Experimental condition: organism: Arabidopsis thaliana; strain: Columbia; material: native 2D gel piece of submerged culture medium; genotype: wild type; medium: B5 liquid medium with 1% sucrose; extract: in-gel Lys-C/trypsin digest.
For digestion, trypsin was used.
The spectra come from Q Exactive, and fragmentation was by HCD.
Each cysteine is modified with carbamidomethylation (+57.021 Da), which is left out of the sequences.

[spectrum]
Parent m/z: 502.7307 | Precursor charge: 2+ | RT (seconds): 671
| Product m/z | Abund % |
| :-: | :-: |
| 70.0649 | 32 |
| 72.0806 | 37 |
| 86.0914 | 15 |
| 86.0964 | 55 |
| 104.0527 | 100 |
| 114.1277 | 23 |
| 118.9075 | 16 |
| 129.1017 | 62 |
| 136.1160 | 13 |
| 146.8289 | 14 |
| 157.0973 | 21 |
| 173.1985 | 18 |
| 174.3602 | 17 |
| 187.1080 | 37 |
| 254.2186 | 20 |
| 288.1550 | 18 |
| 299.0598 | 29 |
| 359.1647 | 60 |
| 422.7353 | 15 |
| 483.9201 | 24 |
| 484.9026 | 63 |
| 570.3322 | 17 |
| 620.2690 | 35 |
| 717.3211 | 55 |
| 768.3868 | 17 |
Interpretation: GVMPPECSK, 0.90
Molecular formula: C41H69N11O14S2; Mass error: +0.2 ppm; Matched intensity: 49%; Bond coverage: 3 of 8; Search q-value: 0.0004; Observed mass: 1003.447 Da; Order not shown by the fragments: G1-V2, P5-K9
Labelled peaks:
620.2690,y5
717.3211,y6 +P
359.1647,y6(2+)
157.0973,b2 +GV
129.1017,a2
70.0649,P immonium
72.0806,V immonium
104.0527,M immonium